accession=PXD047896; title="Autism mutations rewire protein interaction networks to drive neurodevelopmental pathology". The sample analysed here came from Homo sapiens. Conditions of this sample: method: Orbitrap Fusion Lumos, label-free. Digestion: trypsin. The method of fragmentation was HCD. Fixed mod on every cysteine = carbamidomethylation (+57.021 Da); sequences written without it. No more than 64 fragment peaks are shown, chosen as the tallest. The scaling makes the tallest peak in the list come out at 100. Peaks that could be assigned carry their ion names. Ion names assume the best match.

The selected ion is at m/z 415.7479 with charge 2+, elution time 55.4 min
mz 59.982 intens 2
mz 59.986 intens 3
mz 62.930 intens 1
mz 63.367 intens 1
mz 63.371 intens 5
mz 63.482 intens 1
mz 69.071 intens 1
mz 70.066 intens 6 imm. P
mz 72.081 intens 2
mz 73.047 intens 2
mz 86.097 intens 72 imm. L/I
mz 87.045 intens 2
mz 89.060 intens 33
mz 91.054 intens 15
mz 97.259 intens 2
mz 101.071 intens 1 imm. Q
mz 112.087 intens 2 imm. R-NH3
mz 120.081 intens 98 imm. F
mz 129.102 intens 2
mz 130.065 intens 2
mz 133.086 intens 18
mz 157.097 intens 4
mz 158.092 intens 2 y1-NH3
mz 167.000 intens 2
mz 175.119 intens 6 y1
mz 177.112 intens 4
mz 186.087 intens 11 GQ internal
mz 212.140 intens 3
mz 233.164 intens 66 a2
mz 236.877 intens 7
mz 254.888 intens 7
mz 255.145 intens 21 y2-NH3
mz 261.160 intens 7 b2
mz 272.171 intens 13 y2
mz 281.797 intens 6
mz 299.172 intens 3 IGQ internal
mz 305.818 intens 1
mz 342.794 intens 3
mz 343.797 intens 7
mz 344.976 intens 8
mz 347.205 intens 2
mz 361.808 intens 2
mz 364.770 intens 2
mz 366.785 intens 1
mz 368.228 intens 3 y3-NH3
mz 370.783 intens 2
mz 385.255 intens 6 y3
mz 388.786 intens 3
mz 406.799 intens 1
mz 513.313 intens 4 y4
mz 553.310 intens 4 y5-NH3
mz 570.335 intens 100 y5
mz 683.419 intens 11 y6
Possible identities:
- FIGQIPR - confident
PTMs: none; Molecular formula: C39H63N11O9; Intensity explained: 73%; Bonds covered: 6 of 6; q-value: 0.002; Species: Homo sapiens; Residues whose order the peaks leave open: none